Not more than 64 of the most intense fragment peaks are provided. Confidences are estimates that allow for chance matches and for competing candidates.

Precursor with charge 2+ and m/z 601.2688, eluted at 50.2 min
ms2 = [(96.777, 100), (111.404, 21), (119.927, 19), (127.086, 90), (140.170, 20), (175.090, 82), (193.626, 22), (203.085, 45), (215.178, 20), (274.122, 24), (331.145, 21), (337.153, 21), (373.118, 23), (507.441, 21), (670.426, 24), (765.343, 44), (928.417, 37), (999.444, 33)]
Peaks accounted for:
y7: 765.343
y8 +Y: 928.417
y9 +A: 999.444
b2 +AM: 203.085
b3 +A: 274.122
a2: 175.090
Peptide call: AMAYGEGPSYR, probable
Modifications: none
Formula: C52H76N14O17S
Monoisotopic mass: 1200.5234 Da
Bond coverage: 3 of 10
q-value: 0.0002
Stretches of unproven order: A1-M2, G5-R11

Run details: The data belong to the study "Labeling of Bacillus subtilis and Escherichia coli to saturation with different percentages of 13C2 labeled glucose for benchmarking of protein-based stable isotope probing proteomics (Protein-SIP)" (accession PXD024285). Organisms in this study: Escherichia coli and Bacillus subtilis subsp. subtilis 6051-HGW. Cell pellets lysed in SDS/DTT buffer at 95 °C, FASP tryptic digestion; 400-800 ng peptides on C18 precolumn and 50 cm PepMap C18 column, 140 min gradient, Q Exactive Plus, MS1 resolution 70,000, data-dependent MS/MS. Sample conditions: strain: ATCC 6051; material: cells; medium: Bacillus minimal medium with glucose; treatment: glucose-2-13C labeling; dose: 0% 13C2 glucose (natural abundance). Protease used: trypsin. The measurements used Q Exactive Plus as the mass spectrometer and HCD for fragmentation.